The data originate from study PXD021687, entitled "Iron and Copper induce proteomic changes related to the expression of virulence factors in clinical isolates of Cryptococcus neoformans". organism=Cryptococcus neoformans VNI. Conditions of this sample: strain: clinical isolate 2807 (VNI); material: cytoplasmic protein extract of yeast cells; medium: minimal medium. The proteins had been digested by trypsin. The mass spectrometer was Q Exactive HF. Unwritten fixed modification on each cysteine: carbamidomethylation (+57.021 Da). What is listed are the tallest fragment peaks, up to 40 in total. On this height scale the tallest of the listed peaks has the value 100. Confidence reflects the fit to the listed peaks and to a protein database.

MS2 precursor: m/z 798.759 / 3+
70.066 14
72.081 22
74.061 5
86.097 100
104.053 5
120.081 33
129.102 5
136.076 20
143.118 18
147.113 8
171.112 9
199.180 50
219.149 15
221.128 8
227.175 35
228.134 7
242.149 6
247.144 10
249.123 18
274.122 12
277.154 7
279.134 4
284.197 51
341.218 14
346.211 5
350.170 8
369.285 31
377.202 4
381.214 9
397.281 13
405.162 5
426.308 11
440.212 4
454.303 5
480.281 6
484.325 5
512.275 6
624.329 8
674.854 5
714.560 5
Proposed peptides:
1. LLGIGPDGETASLFPGHEILTEK (60%)
2. something else (40%)
Observed mass: 2393.255 Da
Interpreted peaks:
* 70.066 = imm P
* 74.061 = y1(2+)
* 86.097 = imm L/I
* 120.081 = imm F
* 129.102 = y1-H2O
* 143.118 = internal LG-CO
* 147.113 = y1
* 171.112 = internal LG
* 199.180 = a2
* 227.175 = b2
* 228.134 = internal GIG
* 284.197 = b3
* 341.218 = internal LGIG
* 369.285 = a4
* 377.202 = y3
* 397.281 = b4
* 426.308 = a5
* 454.303 = b5
* 512.275 = y9(2+)